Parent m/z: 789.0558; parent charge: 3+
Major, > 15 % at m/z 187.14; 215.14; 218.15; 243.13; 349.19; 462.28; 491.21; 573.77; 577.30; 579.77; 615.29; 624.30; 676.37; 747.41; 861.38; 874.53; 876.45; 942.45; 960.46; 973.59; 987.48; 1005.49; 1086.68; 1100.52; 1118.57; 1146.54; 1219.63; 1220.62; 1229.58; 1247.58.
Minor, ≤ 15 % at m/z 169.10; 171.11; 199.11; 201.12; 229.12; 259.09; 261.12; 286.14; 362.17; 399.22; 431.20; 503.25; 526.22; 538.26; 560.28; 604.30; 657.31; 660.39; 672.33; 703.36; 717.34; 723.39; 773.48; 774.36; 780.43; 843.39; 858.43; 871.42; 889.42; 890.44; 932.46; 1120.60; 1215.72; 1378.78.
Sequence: APYFHTGSVWTLEEAVDLMAK
Conf.: 99%
Mods: none; Molecular formula: C109H161N25O32S; Monoisotopic mass: 2364.1460 Da; Intensity explained: 75%; Cleavages seen: 15 of 20; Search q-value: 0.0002; Observed mass: 2364.146 Da; Order taken from the database: A1-P2, Y3-T6, A20-K21
Fragment annotation:
b2+: 169.10
internal AV: 171.11
internal TL-CO: 187.14
y2-NH3+: 201.12
internal TL: 215.14
y2+: 218.15
internal DL: 229.12
internal LE: 243.13
internal EE: 259.09
internal PY: 261.12
internal AVD: 286.14
y3+: 349.19
internal AVDL: 399.22
b8++: 431.20
y4+: 462.28
y9++: 503.25
y5-NH3+: 560.28
b10++: 573.77
y5+: 577.30
b11-H2O++: 615.29
b11++: 624.30
y6+: 676.37
b6+: 717.34
y7+: 747.41
b7+: 774.36
b8-H2O+: 843.39
y8-H2O+: 858.43
b8+: 861.38
y8+: 876.45
a9+: 932.46
b9-H2O+: 942.45
b9+: 960.46
y9-H2O+: 987.48
y9+: 1005.49
y10+: 1118.57
b10+: 1146.54
y11+: 1219.63
b11-H2O+: 1229.58
b11+: 1247.58

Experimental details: The sample analysed here came from Methylocystis hydrogenophila. Experimental condition: strain: SC2; material: cells. Proteolytic enzyme: trypsin. What were the spectra measured on? Q Exactive.